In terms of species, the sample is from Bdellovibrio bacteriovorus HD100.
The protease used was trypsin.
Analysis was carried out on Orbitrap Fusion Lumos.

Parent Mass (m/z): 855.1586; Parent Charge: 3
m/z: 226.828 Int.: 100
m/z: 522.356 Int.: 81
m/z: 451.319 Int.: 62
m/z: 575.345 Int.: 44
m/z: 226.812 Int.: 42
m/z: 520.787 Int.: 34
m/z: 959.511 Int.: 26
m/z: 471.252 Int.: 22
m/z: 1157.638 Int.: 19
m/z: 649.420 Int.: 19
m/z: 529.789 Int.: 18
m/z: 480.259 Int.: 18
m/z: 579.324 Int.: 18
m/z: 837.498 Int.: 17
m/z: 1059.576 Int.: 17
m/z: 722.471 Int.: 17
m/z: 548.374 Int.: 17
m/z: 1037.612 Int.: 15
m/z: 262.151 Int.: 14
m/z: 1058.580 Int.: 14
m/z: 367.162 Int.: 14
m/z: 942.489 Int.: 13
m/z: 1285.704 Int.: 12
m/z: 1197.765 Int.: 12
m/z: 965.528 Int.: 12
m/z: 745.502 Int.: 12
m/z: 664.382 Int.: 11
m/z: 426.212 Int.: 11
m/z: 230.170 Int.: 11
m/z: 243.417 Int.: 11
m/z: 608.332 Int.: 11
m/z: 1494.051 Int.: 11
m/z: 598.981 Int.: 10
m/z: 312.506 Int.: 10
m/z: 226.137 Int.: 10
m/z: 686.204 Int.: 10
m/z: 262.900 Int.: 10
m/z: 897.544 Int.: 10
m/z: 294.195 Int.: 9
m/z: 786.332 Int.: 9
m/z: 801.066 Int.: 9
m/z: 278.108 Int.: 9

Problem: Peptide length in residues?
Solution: Number of residues: 20.

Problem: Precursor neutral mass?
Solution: (m/z − 1.00728) × 3 = 2562.454 Da.

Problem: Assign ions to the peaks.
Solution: 451.32 y1, 522.36 y2, 575.35 b3, 722.47 y4, 837.50 y5, 942.49 b7-NH3, 959.51 b7, 1037.61 y7, 1058.58 b8, 1059.58 b8 13C, 1157.64 b9, 1285.70 b11

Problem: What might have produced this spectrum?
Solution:
- [+304.2071]-QAAPEGTVVGAQISIDSLAK[+304.2071] (0.99)

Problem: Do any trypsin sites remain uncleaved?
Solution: No site was missed.

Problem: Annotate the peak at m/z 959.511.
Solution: The ion b7 gives the peak at m/z 959.511; it corresponds to the first 7 residues (QAAPEGT), charge 1+.